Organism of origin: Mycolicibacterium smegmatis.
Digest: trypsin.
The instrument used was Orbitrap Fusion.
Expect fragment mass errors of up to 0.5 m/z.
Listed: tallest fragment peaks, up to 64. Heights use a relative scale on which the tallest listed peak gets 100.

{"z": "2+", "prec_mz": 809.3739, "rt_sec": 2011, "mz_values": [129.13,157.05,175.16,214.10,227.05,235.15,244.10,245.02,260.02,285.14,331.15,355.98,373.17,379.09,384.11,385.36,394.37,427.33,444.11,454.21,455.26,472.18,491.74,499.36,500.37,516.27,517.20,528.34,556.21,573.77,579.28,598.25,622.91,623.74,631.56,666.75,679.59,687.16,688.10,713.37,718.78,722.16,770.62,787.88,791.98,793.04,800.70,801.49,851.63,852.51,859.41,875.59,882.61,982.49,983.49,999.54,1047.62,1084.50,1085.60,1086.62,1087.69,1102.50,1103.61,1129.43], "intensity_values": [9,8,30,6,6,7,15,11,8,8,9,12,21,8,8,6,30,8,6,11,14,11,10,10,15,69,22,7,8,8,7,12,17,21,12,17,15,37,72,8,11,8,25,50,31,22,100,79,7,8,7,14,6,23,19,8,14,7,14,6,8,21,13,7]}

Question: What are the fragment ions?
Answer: 175.16 y1 | 379.09 y3 | 516.27 y4 | 394.37 y6++ | 999.54 y8 | 500.37 y8++ | 573.77 y9++ | 688.10 y11++ | 244.10 b2 | 373.17 b3 | 472.18 b4 | 1102.50 b9 | 157.05 y1-H2O | 214.10 y2-H2O | 385.36 y6-H2O++ | 982.49 y8-NH3 | 227.05 b2-NH3 | 454.21 b4-H2O | 455.26 b4-NH3 | 1084.50 b9-H2O | 444.11 a4 | 800.70 p-H2O++ | 517.20 y4 isotope | 1103.61 b9 isotope

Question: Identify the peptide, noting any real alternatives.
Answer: QDEVFPDRDHFGR
Posterior probability: 99%

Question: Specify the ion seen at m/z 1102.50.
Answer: m/z 1102.50 = b9; the first 9 residues (QDEVFPDRD), charge 1+.

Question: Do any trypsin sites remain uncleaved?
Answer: The chain stayed uncut after R8, which makes 1.